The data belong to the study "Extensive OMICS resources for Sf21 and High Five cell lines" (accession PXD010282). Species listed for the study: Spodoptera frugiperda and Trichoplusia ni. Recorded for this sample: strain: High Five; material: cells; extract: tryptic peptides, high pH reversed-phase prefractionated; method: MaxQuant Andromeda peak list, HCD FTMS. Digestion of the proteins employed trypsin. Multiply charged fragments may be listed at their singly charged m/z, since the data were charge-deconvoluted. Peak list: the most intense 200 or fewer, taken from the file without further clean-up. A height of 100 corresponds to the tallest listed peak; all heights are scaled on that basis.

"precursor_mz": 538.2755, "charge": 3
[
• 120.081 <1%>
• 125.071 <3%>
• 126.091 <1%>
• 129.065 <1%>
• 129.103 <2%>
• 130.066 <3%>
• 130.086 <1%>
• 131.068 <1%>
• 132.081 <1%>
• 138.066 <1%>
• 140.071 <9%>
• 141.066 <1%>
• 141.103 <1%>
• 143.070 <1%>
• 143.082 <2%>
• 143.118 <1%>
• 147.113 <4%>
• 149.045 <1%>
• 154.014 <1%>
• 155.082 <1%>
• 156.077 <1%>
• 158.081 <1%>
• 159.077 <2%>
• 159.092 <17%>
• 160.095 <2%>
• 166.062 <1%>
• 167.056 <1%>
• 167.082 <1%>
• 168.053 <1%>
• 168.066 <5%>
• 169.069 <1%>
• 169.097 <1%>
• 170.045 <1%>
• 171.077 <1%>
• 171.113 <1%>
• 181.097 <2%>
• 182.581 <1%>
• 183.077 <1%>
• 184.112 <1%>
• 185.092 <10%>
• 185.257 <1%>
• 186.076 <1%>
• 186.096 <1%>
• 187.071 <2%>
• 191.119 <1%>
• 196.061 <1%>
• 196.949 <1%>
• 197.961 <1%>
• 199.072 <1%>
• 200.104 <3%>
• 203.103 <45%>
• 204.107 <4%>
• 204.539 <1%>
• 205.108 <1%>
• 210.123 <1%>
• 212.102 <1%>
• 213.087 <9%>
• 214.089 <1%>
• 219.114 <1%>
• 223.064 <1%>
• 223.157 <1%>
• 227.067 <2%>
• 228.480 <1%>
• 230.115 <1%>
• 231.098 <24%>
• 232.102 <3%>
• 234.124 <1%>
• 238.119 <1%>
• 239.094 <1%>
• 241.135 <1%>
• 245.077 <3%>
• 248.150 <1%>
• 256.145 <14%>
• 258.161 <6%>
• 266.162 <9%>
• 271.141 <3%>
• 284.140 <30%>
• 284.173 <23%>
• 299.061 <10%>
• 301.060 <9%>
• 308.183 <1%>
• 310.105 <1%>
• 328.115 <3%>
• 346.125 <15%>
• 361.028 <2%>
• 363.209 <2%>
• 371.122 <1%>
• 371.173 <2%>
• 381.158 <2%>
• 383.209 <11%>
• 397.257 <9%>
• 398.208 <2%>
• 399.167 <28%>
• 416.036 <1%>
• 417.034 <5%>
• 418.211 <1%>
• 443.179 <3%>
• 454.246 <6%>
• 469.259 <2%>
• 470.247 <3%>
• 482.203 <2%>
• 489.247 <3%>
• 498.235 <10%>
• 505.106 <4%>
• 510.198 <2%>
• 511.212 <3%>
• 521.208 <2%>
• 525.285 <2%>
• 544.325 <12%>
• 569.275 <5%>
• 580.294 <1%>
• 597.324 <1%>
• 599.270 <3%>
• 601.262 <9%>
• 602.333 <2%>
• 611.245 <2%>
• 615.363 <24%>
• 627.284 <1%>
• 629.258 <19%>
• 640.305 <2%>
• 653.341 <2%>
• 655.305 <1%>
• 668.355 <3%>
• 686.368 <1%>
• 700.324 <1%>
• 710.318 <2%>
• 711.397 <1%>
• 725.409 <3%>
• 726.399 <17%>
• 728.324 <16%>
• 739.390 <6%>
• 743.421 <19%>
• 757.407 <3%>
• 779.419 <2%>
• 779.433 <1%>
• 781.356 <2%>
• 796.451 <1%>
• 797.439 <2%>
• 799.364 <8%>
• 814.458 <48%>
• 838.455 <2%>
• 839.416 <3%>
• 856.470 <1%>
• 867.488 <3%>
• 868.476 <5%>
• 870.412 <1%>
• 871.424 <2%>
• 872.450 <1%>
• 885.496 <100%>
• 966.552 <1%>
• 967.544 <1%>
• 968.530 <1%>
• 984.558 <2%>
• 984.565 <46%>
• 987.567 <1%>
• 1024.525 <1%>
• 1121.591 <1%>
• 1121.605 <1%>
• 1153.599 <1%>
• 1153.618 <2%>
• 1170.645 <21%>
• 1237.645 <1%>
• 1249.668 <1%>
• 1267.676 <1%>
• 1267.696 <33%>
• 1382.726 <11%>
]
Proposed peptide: TEDPWVAAQAFIHK
Certainty: very high
Molecular formula: C75H109N19O21
Monoisotopic mass: 1611.8045 Da
Mass error: +0.1 ppm
Share of listed intensity explained: 80%
Bonds covered: 12 of 13
Precursor neutral mass: 1611.805 Da
Marked peaks:
| m/z | ion |
|---|---|
| 147.113 | y1 |
| 284.173 | y2 |
| 397.257 | y3 |
| 544.325 | y4 |
| 615.363 | y5 |
| 308.183 | y5^2 |
| 743.421 | y6 |
| 814.458 | y7 |
| 885.496 | y8 |
| 984.565 | y9 |
| 1170.645 | y10 |
| 1267.696 | y11 |
| 1382.726 | y12 |
| 231.098 | b2 |
| 346.125 | b3 |
| 443.179 | b4 |
| 629.258 | b5 |
| 728.324 | b6 |
| 799.364 | b7 |
| 129.103 | y1-18 |
| 130.086 | y1-17 |
| 266.162 | y2-18 |
| 726.399 | y6-17 |
| 797.439 | y7-17 |
| 868.476 | y8-17 |
| 967.544 | y9-17 |
| 1153.618 | y10-17 |
| 213.087 | b2-18 |
| 328.115 | b3-18 |
| 611.245 | b5-18 |
| 710.318 | b6-18 |
| 781.356 | b7-18 |
| 203.103 | a2 |
| 601.262 | a5 |
| 143.082 | int(AA) |
| 143.118 | int(VA-28) |
| 171.113 | int(VA) |
| 191.119 | int(AF-28) |
| 200.104 | int(AQ) |
| 219.114 | int(AF) |
| 227.067 | int(ED-18) |
| 245.077 | int(ED) |
| 256.145 | int(PW-28) |
| 271.141 | int(AAQ) |
| 284.140 | int(PW) |
| 383.209 | int(PWV) |
| 399.167 | int(DPW) |
| 418.211 | int(AQAF) |
| 454.246 | int(PWVA) |
| 469.259 | int(AFIH) |
| 498.235 | int(DPWV) |
| 525.285 | int(PWVAA) |
| 653.341 | int(PWVAAQ) |
| 120.081 | F immonium |
| 159.092 | W immonium |
| 160.095 | W immonium iso1 |
| 204.107 | a2 iso1 |
| 205.108 | a2 iso2 |
| 214.089 | b2-18 iso1 |
| 232.102 | b2 iso1 |